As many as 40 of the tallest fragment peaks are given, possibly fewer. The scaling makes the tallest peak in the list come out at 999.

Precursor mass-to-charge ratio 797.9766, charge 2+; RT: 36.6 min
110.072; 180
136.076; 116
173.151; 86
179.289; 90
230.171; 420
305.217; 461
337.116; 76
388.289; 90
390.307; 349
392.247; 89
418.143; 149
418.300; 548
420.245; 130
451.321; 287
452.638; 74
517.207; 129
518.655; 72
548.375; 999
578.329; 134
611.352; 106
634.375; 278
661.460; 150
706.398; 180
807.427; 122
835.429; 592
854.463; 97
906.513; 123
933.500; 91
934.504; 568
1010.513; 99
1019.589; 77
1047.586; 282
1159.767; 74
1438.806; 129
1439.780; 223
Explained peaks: {"y_1 +K(tmtpro)": 451.321, "y_2 +P": 548.375, "y_3 +L": 661.460, "b_1 +(tmtpro)-I": 418.300, "b_2 +C(cam)": 578.329, "b_3 +Q": 706.398, "b_4 +E": 835.429, "b_5 +V": 934.504, "b_6 +L": 1047.586, "a_1": 390.307, "a_5": 906.513, "a_6": 1019.589, "C(cam)QE internal": 418.143, "C(cam)QEV internal": 517.207, "tag ion": 305.217}
Rank 1: (tmtpro)-IC(cam)QEVLPK(tmtpro)
Confidence: high, 90%
Also possible: none
Molecular formula: C59[13C]14H125N13[15N]4O19S; Calculated mass: 1593.9409 Da; Bonds covered: 7 of 7; Protein match: Protein NipSnap homolog 2 (Nipsnap2, O55126); Location: 87-94; Stretches of unproven order: none

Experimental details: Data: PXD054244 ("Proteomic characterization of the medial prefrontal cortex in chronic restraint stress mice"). In terms of species, the sample is from Mus musculus. The sample: material: medial prefrontal cortex. Digestion: trypsin. The experiment used Orbitrap Fusion Lumos as its mass spectrometer.